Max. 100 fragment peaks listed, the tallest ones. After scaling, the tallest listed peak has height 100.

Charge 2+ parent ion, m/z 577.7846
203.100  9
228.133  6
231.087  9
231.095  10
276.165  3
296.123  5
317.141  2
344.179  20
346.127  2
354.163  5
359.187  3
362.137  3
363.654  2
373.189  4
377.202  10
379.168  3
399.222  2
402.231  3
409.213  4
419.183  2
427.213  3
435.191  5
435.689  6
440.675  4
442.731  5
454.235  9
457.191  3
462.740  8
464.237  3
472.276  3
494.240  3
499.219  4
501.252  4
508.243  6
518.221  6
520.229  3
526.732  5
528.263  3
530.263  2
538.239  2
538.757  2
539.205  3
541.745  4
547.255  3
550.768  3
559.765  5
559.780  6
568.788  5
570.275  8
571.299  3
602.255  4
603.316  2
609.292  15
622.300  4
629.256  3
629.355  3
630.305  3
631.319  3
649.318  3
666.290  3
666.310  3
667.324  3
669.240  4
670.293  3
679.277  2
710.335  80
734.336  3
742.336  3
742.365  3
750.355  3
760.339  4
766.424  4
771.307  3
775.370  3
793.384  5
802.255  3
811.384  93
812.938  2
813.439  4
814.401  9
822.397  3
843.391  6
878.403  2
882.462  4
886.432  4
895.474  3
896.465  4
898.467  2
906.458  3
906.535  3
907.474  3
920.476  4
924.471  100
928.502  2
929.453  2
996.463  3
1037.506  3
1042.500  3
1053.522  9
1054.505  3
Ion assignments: 377.202 y3 +TEK, 508.243 y4 +M, 609.292 y5 +T, 710.335 y6 +T, 811.384 y7 +T, 924.471 y8 +L, 462.740 y8++, 1053.522 y9 +E, 231.095 b2 +TE, 344.179 b3 +L, 359.187 y3-H2O, 793.384 y7-H2O, 906.458 y8-H2O, 427.213 b4-H2O, 528.263 b5-H2O, 203.100 a2, 568.788 p-H2O++, 362.137 MTE internal, 435.191 TTTM internal
Best candidate: TELTTTMTEK
Certainty: 99%
Alternative assignments: none close
Molecular formula: C47H83N11O20S
Monoisotopic mass: 1153.5537 Da
Error: +0.9 ppm
Intensity explained: 57%
Backbone bonds with an ion: 7 of 9
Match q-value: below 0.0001
Observed mass: 1153.555 Da

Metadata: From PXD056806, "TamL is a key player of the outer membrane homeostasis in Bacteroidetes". Material from Flavobacterium johnsoniae was analysed. Recorded for this sample: medium: CYE medium. Enzymatic digestion was performed using trypsin. Instrument for these spectra: timsTOF Pro.